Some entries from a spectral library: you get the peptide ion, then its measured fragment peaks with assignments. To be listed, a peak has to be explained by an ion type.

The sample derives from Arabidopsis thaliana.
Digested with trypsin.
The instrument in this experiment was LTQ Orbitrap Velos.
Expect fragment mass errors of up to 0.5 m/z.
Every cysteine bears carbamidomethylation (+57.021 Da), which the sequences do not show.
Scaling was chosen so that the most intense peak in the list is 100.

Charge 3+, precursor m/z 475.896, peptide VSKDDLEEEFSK
234.2 8 y2
329.8 9 b6^2
394.4 20 b7^2
510.3 19 y4
545.3 15 b5
620.5 45 y10^2
639.3 61 y5
655.0 35 y11-H2O^2
658.3 15 b6
664.0 100 y11^2
768.3 18 y6
Reliability: 99%